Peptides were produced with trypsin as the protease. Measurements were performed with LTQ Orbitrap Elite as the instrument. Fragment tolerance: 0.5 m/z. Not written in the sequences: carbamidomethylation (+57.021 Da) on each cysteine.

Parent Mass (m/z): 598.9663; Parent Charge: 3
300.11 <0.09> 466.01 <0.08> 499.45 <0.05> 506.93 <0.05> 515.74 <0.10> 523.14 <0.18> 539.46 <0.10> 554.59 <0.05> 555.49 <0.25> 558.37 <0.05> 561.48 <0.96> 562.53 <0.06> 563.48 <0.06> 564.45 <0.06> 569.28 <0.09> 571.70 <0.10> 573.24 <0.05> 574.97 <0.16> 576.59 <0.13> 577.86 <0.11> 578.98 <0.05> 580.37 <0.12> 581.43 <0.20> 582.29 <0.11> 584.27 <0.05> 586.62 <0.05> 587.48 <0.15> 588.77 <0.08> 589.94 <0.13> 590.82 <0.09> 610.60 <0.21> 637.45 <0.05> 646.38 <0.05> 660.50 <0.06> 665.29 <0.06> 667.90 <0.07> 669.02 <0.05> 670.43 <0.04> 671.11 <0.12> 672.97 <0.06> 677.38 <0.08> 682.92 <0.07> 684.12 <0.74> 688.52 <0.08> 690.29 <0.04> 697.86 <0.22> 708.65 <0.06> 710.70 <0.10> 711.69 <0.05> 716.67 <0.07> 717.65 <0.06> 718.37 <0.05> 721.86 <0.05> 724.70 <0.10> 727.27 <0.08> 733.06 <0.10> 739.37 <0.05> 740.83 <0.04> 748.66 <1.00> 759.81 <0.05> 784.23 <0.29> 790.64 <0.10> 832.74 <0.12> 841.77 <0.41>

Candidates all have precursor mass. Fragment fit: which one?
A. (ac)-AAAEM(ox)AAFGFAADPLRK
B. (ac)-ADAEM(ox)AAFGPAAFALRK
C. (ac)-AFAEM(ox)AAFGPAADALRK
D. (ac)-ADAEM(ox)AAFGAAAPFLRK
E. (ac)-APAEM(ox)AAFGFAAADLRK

Option D, (ac)-ADAEM(ox)AAFGAAAPFLRK. Match counts for b and y ions: 2 for A, 11 for B, 5 for C, 13 for D and 4 for E.

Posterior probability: 0.99
Assigned peaks: 660.50 [y(5)], 466.01 [y(9)^2+], 539.46 [y(10)^2+], 574.97 [y(11)^2+], 610.60 [y(12)^2+], 684.12 [y(13)^2+], 748.66 [y(14)^2+], 784.23 [y(15)^2+], 523.14 [y(15)^3+], 841.77 [y(16)^2+], 561.48 [y(16)^3+], 300.11 [b(3)], 718.37 [b(7)]